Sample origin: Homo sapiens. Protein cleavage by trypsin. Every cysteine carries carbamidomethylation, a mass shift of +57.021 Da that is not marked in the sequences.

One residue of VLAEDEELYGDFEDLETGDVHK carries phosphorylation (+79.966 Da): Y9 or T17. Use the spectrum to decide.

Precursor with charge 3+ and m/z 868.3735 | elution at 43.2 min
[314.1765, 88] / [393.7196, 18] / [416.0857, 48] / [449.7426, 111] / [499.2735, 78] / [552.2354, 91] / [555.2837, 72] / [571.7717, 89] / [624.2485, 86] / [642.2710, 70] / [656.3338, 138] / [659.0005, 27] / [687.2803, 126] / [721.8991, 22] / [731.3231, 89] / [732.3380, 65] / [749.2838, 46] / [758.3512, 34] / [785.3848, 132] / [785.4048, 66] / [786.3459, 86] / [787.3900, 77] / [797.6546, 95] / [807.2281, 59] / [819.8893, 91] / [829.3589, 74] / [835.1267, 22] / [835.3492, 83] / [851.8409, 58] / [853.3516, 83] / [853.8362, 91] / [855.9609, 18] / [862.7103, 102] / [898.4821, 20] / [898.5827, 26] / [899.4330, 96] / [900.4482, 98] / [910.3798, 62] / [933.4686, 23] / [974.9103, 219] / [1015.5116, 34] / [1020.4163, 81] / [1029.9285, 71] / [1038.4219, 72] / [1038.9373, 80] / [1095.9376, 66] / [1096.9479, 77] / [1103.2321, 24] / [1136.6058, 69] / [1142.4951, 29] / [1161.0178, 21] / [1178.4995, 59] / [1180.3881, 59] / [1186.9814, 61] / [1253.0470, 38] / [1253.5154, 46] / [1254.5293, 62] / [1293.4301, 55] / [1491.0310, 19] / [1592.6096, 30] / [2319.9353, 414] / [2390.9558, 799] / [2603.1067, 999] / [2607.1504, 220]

y8²⁺ at 449.7426, y6 at 656.3338 and y7 at 785.3848: consistent with Y9, not with T17. Y9 is the modified position, so the peptide reads VLAEDEELY(ph)GDFEDLETGDVHK.

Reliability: firm, 99%
Labelled peaks:
416.0857: int. Y(ph)GD
449.7426: y8²⁺
555.2837: y5
571.7717: y10²⁺
656.3338: y6
731.3231: y13²⁺
758.3512: a7
785.3848: y7
786.3459: b7
797.6546: y20³⁺
835.3492: y21³⁺
862.7103: precursor-NH3³⁺
899.4330: b8
1029.9285: y17-NH3²⁺
1038.4219: y17²⁺
1095.9376: y18²⁺
1186.9814: y20-H2O²⁺
2319.9353: b20
2390.9558: y20
2603.1067: precursor